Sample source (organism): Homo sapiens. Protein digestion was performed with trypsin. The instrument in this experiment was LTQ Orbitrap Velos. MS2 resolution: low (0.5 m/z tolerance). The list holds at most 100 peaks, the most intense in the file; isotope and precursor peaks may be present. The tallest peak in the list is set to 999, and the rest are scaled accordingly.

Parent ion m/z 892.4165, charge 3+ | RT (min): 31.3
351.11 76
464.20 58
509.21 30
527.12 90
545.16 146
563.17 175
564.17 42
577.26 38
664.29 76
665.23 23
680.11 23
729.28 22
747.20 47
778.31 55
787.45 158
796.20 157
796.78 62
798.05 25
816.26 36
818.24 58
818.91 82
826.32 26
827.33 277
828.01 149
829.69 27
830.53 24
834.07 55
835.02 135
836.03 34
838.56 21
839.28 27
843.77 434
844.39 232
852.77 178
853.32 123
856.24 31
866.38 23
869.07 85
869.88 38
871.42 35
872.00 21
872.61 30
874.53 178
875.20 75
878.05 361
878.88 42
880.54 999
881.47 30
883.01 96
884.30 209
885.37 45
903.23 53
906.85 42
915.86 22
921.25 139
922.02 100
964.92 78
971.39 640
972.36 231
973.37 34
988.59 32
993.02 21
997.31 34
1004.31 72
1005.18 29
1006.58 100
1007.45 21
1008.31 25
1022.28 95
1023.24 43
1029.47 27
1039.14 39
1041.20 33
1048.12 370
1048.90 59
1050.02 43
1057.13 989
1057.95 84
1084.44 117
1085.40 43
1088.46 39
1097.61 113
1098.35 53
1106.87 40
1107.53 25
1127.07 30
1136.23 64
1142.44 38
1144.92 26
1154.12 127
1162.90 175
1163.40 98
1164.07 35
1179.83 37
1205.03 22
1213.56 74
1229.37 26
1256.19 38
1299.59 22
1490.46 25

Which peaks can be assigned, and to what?
351.11 y3 +TCK
464.20 y4 +L
577.26 y5 +L
664.29 y6 +S
827.33 y7 +Y
884.30 y8 +G
971.39 y9 +S
1084.44 y10 +I
1299.59 y12 +NT
878.05 y16^2+
964.92 y18^2+ +SS
1057.13 y20^2+ +PS
1107.53 y21^2+ +T
563.17 b6
747.20 b8 +PS
921.25 b10 +SS
1022.28 b11 +T
1490.46 b15
796.20 b16^2+ +T
852.77 b17^2+ +I
1006.58 b20^2+ +SGY
1162.90 b23^2+ +SLL
1213.56 b24^2+ +T
866.38 y8-H2O
869.07 y16-H2O^2+
1048.12 y20-H2O^2+
545.16 b6-H2O
816.26 b9-H2O
903.23 b10-H2O
1004.31 b11-H2O
787.45 b16-H2O^2+
843.77 b17-H2O^2+
1097.61 b22-H2O^2+
1154.12 b23-H2O^2+
564.17 b6 13C
665.23 y6 13C
885.37 y8 13C
972.36 y9 13C
1005.18 b11-H2O 13C
1023.24 b11 13C
1085.40 y10 13C

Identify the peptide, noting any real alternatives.
TSESGTPSSSTPQENTISGYSLLTCK
Match confidence: confident

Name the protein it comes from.
Plasma kallikrein (KLKB1, P03952), residues 260 to 285.

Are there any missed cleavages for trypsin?
No missed cleavages.

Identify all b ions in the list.
b6, b8, b10, b11, b15, b16, b17, b20, b23 and b24.